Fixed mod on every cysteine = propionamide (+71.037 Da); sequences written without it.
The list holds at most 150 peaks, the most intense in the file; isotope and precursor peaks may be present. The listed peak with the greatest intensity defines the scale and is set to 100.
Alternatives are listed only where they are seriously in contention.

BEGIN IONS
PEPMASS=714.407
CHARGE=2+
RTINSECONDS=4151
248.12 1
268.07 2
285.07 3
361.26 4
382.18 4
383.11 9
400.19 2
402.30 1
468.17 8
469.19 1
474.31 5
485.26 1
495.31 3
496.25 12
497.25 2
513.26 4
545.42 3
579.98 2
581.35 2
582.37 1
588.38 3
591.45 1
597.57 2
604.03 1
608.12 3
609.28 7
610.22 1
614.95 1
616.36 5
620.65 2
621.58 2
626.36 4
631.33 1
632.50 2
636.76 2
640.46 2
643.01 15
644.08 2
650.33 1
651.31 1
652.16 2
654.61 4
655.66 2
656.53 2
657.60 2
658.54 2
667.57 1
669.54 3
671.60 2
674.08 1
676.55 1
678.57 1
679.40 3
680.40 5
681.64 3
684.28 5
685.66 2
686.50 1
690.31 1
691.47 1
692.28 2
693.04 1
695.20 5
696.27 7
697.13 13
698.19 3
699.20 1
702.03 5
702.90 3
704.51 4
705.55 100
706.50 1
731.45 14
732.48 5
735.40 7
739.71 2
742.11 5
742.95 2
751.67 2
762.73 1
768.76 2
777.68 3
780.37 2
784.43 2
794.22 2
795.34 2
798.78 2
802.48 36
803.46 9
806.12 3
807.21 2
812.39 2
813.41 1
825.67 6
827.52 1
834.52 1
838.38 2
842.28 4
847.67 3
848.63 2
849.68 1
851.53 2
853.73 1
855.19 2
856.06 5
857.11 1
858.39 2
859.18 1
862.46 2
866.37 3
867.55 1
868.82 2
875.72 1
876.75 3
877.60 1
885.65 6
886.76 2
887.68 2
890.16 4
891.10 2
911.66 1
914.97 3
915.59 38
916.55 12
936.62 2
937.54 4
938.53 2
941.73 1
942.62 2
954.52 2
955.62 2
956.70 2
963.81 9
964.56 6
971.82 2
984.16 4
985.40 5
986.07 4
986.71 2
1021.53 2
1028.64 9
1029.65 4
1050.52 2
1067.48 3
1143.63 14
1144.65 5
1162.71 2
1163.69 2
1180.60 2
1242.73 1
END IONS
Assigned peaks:
| m/z | ion |
|---|---|
| 361.26 | y3 +LTK |
| 474.31 | y4 +L |
| 545.42 | y5 +A |
| 616.36 | y6 +A |
| 731.45 | y7 +D |
| 802.48 | y8 +A |
| 915.59 | y9 +L |
| 1028.64 | y10 +I |
| 1143.63 | y11 +D |
| 285.07 | b3 +QGV |
| 400.19 | b4 +D |
| 513.26 | b5 +I |
| 626.36 | b6 +L |
| 812.39 | b8 +AD |
| 954.52 | b10 +AA |
| 1067.48 | b11 +L |
| 382.18 | b4-H2O |
| 383.11 | b4-NH3 |
| 495.31 | b5-H2O |
| 496.25 | b5-NH3 |
| 609.28 | b6-NH3 |
| 679.40 | b7-H2O |
| 680.40 | b7-NH3 |
| 866.37 | b9-NH3 |
| 937.54 | b10-NH3 |
| 1050.52 | b11-NH3 |
| 705.55 | precursor-H2O++ |
| 497.25 | b5-NH3 M+1 |
| 610.22 | b6-NH3 M+1 |
| 732.48 | y7 M+1 |
| 803.46 | y8 M+1 |
| 813.41 | b8 M+1 |
| 867.55 | b9-NH3 M+1 |
| 916.55 | y9 M+1 |
| 938.53 | b10-NH3 M+1 |
| 1029.65 | y10 M+1 |
| 1144.65 | y11 M+1 |
Shortlist:
1. QGVDILADAALLTK	0.99
Calculated monoisotopic mass: 1426.8031 Da; Share of listed intensity explained: 53%; Bond coverage: 9 of 13; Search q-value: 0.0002

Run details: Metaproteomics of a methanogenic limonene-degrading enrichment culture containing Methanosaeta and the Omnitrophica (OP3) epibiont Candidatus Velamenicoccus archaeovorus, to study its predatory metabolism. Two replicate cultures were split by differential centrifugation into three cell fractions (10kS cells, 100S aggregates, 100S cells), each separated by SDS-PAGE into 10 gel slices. Experimental condition: run type: fraction series; organism: Methanosaeta and Candidatus Velamenicoccus archaeovorus (enrichment culture); material: cells; medium: methanogenic medium with limonene as carbon source; extract: 10 000 S pellet (10kS cells); fraction: gel slice 02. enzyme=trypsin. Spectra were acquired by CID fragmentation; the instrument was LTQ Orbitrap Velos. Fragment m/z values are accurate only to about 0.5.